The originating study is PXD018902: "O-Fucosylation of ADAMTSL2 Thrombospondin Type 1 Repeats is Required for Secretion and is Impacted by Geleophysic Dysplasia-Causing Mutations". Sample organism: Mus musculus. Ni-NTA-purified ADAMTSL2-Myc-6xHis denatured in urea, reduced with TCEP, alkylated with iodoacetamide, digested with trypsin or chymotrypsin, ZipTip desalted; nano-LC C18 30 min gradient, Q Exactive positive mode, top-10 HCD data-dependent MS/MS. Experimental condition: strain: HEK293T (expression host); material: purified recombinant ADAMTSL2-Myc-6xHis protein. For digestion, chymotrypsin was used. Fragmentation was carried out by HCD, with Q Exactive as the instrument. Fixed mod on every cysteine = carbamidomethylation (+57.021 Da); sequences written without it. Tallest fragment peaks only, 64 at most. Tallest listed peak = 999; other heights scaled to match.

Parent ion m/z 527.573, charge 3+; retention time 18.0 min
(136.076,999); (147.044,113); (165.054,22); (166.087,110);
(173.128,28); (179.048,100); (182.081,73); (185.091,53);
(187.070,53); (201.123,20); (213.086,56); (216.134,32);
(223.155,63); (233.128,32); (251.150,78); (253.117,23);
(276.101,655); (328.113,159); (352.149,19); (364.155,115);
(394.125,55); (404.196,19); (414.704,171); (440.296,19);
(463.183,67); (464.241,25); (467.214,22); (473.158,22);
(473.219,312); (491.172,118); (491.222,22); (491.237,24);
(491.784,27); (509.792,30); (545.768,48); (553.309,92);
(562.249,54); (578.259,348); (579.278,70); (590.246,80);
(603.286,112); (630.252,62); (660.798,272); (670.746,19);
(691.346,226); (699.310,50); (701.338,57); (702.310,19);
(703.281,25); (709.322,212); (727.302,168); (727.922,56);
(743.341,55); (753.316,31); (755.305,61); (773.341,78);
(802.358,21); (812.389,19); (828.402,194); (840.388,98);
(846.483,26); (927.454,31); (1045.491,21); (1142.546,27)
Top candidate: YPDDYVHISSKPC
Match confidence: 0.99
PTMs: only the fixed ones
Molecular formula: C70H101N17O23S
Share of listed intensity explained: 76%
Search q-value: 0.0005
Protein's organism: Mus musculus
Observed mass: 1579.697 Da
Peptide ends: one end was not made by the enzyme
Annotation:
ion	m/z
imm(Y)	136.076
internal-IS-CO	173.128
y1	179.048
internal-PD-CO	185.091
internal-IS	201.123
internal-PD	213.086
internal-SK	216.134
internal-HI-CO	223.155
a2	233.128
internal-HI	251.150
y2	276.101
internal-PDD	328.113
internal-DDY	394.125
y3	404.196
y7²⁺	414.704
a4	463.183
y8²⁺	464.241
b4-H2O	473.158
y4-H2O	473.219
b4	491.172
y4	491.222
y9²⁺	545.768
y5	578.259
internal-PDDYV	590.246
y10²⁺	603.286
y11²⁺	660.798
y6	691.346
y12²⁺	709.322
internal-PDDYVH	727.302
b6	753.316
y7	828.402
y8	927.454